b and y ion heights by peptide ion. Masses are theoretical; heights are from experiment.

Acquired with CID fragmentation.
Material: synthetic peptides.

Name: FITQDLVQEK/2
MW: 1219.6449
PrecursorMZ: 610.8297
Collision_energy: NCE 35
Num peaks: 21
261.16 20 b2
276.16 4 y2
308.69 1 y5++
362.21 7 b3
366.20 1 y6++
404.21 16 y3
430.23 1 y7++
480.75 35 y8++
490.27 3 b4
503.28 14 y4
537.30 2 y9++
605.29 1 b5
616.37 4 y5
718.38 5 b6
731.39 19 y6
817.45 12 b7
859.45 15 y7
945.50 5 b8
960.50 100 y8
1073.58 2 y9
1074.55 5 b9

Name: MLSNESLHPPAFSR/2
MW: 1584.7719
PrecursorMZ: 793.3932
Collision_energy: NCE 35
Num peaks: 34
245.13 1 b2
262.15 1 y2
332.16 1 b3
406.21 1 y7++
409.22 1 y3
446.21 1 b4
480.26 1 y4
505.24 1 b9++
506.27 1 y9++
553.77 1 b10++
570.79 1 y10++
575.25 12 b5
577.31 5 y5
589.29 1 b11++
627.81 6 y11++
662.28 8 b6
671.33 8 y12++
674.36 100 y6
706.34 1 b13++
727.87 2 y13++
775.37 14 b7
811.42 20 y7
912.42 52 b8
924.51 3 y8
1009.48 2 b9
1011.54 7 y9
1106.53 1 b10
1140.58 1 y10
1177.57 2 b11
1254.62 1 y11
1324.64 1 b12
1341.65 1 y12
1411.67 1 b13
1454.74 1 y13

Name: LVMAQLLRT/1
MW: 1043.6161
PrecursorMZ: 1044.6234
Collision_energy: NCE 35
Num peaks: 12
344.20 4 b3
389.25 3 y3
415.24 6 b4
502.33 4 y4
543.30 14 b5
630.39 4 y5
656.38 29 b6
701.43 7 y6
769.46 12 b7
832.47 5 y7
925.57 100 b8
931.54 3 y8

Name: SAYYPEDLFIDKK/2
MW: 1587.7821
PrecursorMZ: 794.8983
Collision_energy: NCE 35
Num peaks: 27
275.21 5 y2
322.14 18 b3
382.24 1 y6++
390.23 3 y3
485.20 6 b4
503.32 2 y4
504.27 1 y8++
552.80 10 y9++
582.26 1 b5
634.33 27 y10++
650.39 4 y5
711.30 1 b6
715.86 25 y11++
721.85 1 b12++
751.38 2 y12++
763.47 16 y6
826.33 3 b7
878.50 5 y7
939.41 2 b8
1007.54 3 y8
1086.48 6 b9
1104.59 100 y9
1199.56 2 b10
1267.66 10 y10
1314.59 5 b11
1430.72 1 y11
1442.68 1 b12

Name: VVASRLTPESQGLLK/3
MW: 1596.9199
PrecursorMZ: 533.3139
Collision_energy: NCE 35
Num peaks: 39
187.14 1 y3++
199.14 40 b2
257.16 1 b5++
260.20 1 y2
270.18 2 b3
279.68 1 y5++
313.70 2 b6++
323.20 1 y6++
357.21 1 b4
364.23 38 b7++
373.28 1 y3
387.72 1 y7++
412.75 1 b8++
430.30 2 y4
436.25 100 y8++
477.27 5 b9++
486.77 6 y9++
513.31 2 b5
520.79 2 b10++
543.31 1 y10++
558.36 1 y5
584.82 1 b11++
613.33 1 b12++
621.36 2 y11++
626.40 5 b6
645.39 7 y6
664.88 9 y12++
669.87 2 b13++
700.40 3 y13++
727.45 37 b7
749.93 35 y14++
774.44 2 y7
824.50 1 b8
871.49 42 y8
953.54 1 b9
972.54 1 y9
1085.62 1 y10
1225.65 1 b12
1338.74 1 b13

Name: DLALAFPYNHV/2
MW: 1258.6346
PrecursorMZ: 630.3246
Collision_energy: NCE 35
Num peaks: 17
388.69 1 y6++
480.75 2 y8++
484.28 65 b5
532.25 4 y4
571.79 22 b10++
572.81 7 y10++
629.30 1 y5
631.34 12 b6
728.40 3 b7
776.37 100 y6
847.41 71 y7
891.46 1 b8
960.49 19 y8
1005.50 1 b9
1031.53 7 y9
1142.56 1 b10
1144.61 1 y10

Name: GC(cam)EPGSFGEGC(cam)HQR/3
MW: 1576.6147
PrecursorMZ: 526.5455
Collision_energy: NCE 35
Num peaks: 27
175.12 1 y1
218.06 15 b2
303.18 1 y2
329.15 1 y5++
347.10 18 b3
393.67 1 y6++
422.18 2 y7++
440.24 1 y3
444.15 1 b4
495.71 2 y8++
501.18 2 b5
539.23 1 y9++
567.74 5 y10++
588.21 1 b6
600.27 1 y4
616.27 99 y11++
638.23 1 b12++
657.29 1 y5
680.79 100 y12++
702.26 1 b13++
735.28 1 b7
786.33 1 y6
792.30 1 b8
843.35 1 y7
921.34 1 b9
990.42 1 y8
1077.45 1 y9

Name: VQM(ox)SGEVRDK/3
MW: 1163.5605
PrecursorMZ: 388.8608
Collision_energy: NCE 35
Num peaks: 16
147.11 7 y1
228.13 22 b2
259.16 11 y4++
262.14 2 y2
323.68 4 y5++
352.19 10 y6++
395.71 6 y7++
418.24 8 y3
452.22 5 b8++
462.20 5 b4
469.22 100 y8++
509.73 19 b9++
533.25 75 y9++
648.27 3 b6
703.37 2 y6
790.41 1 y7

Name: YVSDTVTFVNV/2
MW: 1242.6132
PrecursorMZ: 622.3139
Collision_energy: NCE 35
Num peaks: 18
232.13 22 y2
263.14 3 b2
331.20 9 y3
350.17 2 b3
465.20 10 b4
478.27 28 y4
566.25 18 b5
579.31 93 y5
665.31 100 b6
678.38 7 y6
766.36 35 b7
779.43 1 y7
894.46 3 y8
913.43 20 b8
981.49 4 y9
1012.50 61 b9
1080.56 1 y10
1126.54 9 b10

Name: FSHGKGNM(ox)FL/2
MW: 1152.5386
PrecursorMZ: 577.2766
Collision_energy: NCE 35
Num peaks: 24
235.11 1 b2
279.15 4 b5++
279.17 4 y2
363.19 1 y6++
364.68 1 b7++
372.17 6 b3
391.70 1 y7++
426.21 2 y3
429.19 4 b4
438.20 4 b8++
460.23 100 y8++
503.74 14 y9++
511.73 39 b9++
540.25 1 y4
557.28 3 b5
597.27 1 y5
614.30 1 b6
725.37 2 y6
728.35 2 b7
782.39 19 y7
875.38 6 b8
919.45 4 y8
1006.48 1 y9
1022.45 1 b9

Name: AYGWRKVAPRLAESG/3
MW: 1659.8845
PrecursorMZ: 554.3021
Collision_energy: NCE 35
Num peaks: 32
163.07 1 y2
235.11 4 b2
292.11 2 y3
292.13 2 b3
363.15 1 y4
365.20 1 y7++
381.71 2 b6++
431.24 12 b7++
450.25 2 y9++
466.76 8 b8++
476.24 6 y5
478.21 2 b4
514.30 3 y10++
515.29 4 b9++
592.35 2 y11++
593.34 2 b10++
634.31 1 b5
649.88 2 b11++
685.39 12 y12++
685.40 12 b12++
713.90 100 y13++
729.39 13 y7
749.92 46 b13++
762.40 4 b6
793.43 8 b14++
795.43 11 y14++
800.43 7 y8
861.47 1 b7
899.49 6 y9
932.51 3 b8
1027.59 1 y10
1029.56 1 b9

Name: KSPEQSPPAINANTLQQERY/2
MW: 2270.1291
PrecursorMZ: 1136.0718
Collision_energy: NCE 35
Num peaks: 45
338.18 4 y2
442.23 9 b4
467.22 4 y3
518.28 1 b10++
570.29 2 b5
575.30 1 b11++
595.28 10 y4
657.32 10 b6
675.34 1 y11++
718.36 1 b14++
723.34 13 y5
754.37 2 b7
759.39 3 y13++
807.92 61 y14++
836.43 9 y6
838.93 1 b16++
851.43 4 b8
851.43 4 y15++
915.46 4 y16++
922.46 4 b9
937.47 13 y7
967.48 1 b18++
979.98 1 y17++
1028.51 90 y18++
1035.55 14 b10
1045.53 21 b19++
1051.52 13 y8
1072.02 30 y19++
1122.55 11 y9
1149.59 2 b11
1220.63 5 b12
1236.60 46 y10
1334.67 4 b13
1349.68 16 y11
1420.72 5 y12
1435.72 2 b14
1517.77 18 y13
1548.80 4 b15
1614.82 100 y14
1676.86 3 b16
1701.86 23 y15
1804.92 1 b17
1829.91 7 y16
1933.96 3 b18
1958.96 1 y17